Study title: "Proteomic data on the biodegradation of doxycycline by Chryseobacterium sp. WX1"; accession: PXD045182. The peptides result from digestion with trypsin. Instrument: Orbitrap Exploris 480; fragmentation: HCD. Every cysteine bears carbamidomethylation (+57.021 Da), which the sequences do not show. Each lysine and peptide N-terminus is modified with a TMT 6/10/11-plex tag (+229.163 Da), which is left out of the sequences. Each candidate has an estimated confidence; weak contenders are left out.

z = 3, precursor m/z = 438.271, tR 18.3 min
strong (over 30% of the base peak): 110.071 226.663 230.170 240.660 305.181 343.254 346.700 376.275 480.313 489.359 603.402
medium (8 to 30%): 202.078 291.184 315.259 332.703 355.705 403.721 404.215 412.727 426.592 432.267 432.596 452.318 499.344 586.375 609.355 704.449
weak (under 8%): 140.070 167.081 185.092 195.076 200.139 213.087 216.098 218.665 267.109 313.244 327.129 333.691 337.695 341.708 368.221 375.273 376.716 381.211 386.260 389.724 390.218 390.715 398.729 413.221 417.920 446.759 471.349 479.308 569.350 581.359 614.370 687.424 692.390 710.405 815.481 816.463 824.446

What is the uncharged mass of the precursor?
Using (m/z − 1.00728) × 3, the mass is 1311.791 Da.

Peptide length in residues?
Peptide length = 7 residues.

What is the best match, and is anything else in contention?
IHETNLK
Posterior probability: 0.99

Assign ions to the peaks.
y1	376.275
y2	489.359
y3	603.402
y4	704.449
b1	343.254
b2	480.313
b2^2+	240.660
b3	609.355
b3^2+	305.181
b4	710.405
b4^2+	355.705
b5	824.446
b5^2+	412.727
y2-H2O	471.349
y3-NH3	586.375
y4-NH3	687.424
y5-H2O	815.481
y5-NH3	816.463
b4-H2O	692.390
b4-H2O^2+	346.700
b5-H2O^2+	403.721
b5-NH3^2+	404.215
a1	315.259
a2	452.318
a3	581.359
precursor-H2O^3+	432.267
precursor-NH3^3+	432.596
internal-TN	216.098
internal-HE	267.109
Imm-H	110.071
intact tag	230.170

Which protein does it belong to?
Aconitate hydratase A (AOB46_09485, A0A0N0ZYA3, Chryseobacterium indologenes), residues 669 to 675; the same sequence is also encoded elsewhere (other genes: 4).

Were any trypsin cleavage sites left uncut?
Count: 0.

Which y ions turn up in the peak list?
y1, y2, y3 and y4.

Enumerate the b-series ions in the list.
b1, b2, b3, b4 and b5.